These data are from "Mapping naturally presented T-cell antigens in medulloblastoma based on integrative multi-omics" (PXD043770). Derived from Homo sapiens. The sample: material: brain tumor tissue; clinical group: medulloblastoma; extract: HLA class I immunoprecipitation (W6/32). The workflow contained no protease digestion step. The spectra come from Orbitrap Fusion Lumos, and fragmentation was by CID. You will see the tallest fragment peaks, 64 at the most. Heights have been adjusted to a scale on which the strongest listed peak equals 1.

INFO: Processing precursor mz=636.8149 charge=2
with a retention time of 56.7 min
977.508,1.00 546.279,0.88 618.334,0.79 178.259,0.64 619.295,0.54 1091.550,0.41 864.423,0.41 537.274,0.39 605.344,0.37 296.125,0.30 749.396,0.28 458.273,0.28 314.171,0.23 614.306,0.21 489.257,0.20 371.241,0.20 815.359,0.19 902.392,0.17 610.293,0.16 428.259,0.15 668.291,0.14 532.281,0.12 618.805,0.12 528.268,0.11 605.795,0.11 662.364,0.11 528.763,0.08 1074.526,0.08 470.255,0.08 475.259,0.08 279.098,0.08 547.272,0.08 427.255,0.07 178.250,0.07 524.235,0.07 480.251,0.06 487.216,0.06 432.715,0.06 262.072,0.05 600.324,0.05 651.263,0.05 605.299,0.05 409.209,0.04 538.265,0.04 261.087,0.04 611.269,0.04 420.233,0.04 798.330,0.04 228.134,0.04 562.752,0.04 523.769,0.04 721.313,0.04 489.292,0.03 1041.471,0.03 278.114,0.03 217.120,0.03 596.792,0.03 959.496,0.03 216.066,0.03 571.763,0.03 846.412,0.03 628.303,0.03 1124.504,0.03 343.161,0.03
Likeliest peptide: RTLSFGSDLNY 99%
PTMs: none
Monoisotopic mass: 1271.6146 Da
Mass error: +0.5 ppm
Bond coverage: 8 of 10
Protein match: Eukaryotic translation initiation factor 3 subunit A (EIF3A, Q14152)
Position in protein: 489-499
Species: Homo sapiens
Precursor neutral mass: 1271.615 Da
Residues whose order the peaks leave open: R1-L3
Labelled peaks: b9 977.508, b10²⁺ 546.279, b10 1091.550, b8 864.423, b10-H2O²⁺ 537.274, b5 605.344, y2 296.125, b7 749.396, b4 458.273, b9²⁺ 489.257, b3 371.241, y7 815.359, y8 902.392, y6 668.291, b6 662.364, b10-NH3 1074.526, y2-NH3 279.098, y4 524.235, b9-H2O²⁺ 480.251, b8²⁺ 432.715, y6-NH3 651.263, y3 409.209, y5 611.269, y7-NH3 798.330, int LN 228.134, y2-H2O 278.114, b9-H2O 959.496, b8-H2O 846.412, precursor-NH3²⁺ 628.303, int DLN 343.161